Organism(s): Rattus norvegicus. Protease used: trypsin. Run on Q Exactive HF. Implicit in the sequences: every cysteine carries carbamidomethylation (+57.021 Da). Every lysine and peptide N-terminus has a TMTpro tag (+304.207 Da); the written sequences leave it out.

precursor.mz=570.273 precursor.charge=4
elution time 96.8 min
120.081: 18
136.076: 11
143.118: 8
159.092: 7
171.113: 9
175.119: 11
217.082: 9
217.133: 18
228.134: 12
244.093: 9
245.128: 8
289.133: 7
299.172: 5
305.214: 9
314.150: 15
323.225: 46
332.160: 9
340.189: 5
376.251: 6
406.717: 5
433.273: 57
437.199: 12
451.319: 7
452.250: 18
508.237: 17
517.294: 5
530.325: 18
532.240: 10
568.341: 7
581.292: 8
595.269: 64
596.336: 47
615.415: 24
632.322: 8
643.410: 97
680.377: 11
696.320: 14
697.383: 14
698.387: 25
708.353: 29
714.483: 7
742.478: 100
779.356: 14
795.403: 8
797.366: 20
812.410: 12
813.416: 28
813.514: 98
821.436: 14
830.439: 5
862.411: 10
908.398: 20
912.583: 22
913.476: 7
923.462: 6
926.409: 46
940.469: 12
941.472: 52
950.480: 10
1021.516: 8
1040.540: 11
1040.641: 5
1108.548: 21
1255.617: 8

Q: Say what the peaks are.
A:
175.119	y1
437.199	y3
508.237	y4
595.269	y5
708.353	y6
821.436	y7
950.480	y8
1021.516	y9
1108.548	y10
1255.617	y11
452.250	b1
581.292	b2
696.320	b3
797.366	b4
926.409	b5
289.133	y2-NH3
517.294	b2-CH4SO
632.322	b3-CH4SO
779.356	b4-H2O
862.411	b5-CH4SO
908.398	b5-H2O
314.150	internal PFS-H2O
332.160	internal PFS
532.240	internal PFSAE
120.081	imm F
305.214	whole tag

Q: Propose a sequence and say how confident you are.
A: M[+15.9949]EDTEPFSAELLSAMMR, secure

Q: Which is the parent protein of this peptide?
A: Guanine nucleotide-binding protein G(o) subunit alpha (Gnao1, P59215), residues 114 to 130.

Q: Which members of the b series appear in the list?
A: b1, b2, b3, b4 and b5.

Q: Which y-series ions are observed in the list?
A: y1, y3, y4, y5, y6, y7, y8, y9, y10 and y11.

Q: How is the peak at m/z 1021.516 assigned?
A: m/z 1021.516 = y9; the last 9 residues (AELLSAMMR), charge 1+.